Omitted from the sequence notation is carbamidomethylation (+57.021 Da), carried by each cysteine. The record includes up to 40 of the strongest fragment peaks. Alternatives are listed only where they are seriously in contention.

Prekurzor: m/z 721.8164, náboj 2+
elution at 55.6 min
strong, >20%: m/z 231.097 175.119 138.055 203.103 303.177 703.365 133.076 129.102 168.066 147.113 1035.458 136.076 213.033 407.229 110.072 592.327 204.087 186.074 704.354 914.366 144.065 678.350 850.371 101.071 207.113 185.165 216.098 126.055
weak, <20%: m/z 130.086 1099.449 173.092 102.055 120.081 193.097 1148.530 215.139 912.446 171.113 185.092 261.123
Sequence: TELGQSDM[Oxidation]FDQR
Match confidence: 90%
Modified residues: oxidation on M8; Chemical formula: C58H91N17O24S; Intensity explained: 36%; Bond coverage: 5 of 11; Protein: Eukaryotic peptide chain release factor subunit 1 (erfa-1, O16520); Protein's organism: Caenorhabditis elegans; Measured neutral mass: 1441.618 Da
Assignments:
175.119  y1
303.177  y2
914.366  y7
1099.449  y9
231.097  b2
850.371  y7-CH4SO
1148.530  y10-CH4SO
203.103  a2
101.071  immonium Q
102.055  immonium E
120.081  immonium F

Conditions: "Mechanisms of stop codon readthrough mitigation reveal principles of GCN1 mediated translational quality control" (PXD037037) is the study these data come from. The study covers Caenorhabditis elegans and Homo sapiens. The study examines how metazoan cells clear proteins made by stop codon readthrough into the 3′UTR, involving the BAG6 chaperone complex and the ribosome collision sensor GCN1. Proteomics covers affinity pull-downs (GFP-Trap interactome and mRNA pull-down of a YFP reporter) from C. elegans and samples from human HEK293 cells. Digestion enzyme: trypsin. The peptide ions were fragmented by HCD; the mass spectrometer was Q Exactive HF.